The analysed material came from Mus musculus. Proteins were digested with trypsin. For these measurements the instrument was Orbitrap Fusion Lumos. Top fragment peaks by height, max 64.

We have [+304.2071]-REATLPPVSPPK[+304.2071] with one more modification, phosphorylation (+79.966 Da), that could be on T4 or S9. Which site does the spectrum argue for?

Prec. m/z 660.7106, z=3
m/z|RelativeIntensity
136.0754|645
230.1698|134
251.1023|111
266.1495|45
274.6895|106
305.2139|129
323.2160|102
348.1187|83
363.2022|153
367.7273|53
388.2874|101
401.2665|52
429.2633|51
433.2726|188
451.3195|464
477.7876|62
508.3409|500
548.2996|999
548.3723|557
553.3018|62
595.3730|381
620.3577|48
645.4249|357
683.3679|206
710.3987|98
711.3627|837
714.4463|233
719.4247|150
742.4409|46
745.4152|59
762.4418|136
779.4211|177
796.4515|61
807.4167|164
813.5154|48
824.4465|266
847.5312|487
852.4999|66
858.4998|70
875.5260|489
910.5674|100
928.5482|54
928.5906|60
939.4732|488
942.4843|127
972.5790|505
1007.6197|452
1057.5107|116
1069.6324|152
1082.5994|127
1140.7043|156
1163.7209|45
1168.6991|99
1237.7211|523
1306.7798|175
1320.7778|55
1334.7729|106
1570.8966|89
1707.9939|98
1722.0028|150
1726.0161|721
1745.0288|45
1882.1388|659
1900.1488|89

Modification site S9, peptide [+304.2071]-REATLPPVS[+79.9663]PPK[+304.2071]. Supporting ion data: b5 at 875.5260, b6 at 972.5790 and b7 at 1069.6324. Fit: S9, not T4.

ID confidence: firm, 99%
Peaks accounted for: 548.3723 is y2, 1237.7211 is b9-H3PO4, 972.5790 is b6, 875.5260 is b5, 847.5312 is a5, 451.3195 is y1, 1007.6197 is y7-H3PO4, 645.4249 is y3, 714.4463 is y4-H3PO4, 1140.7043 is a8, 1069.6324 is b7, 762.4418 is b4, 305.2139 is whole tag, 274.6895 is y2++, 1334.7729 is b10-H3PO4, 323.2160 is y3++, 910.5674 is y6-H3PO4, 1168.6991 is b8, 858.4998 is b5-NH3, 553.3018 is y7++, 477.7876 is b6-H2O++, 745.4152 is b4-NH3, 429.2633 is b5-H2O++, 813.5154 is y5-H3PO4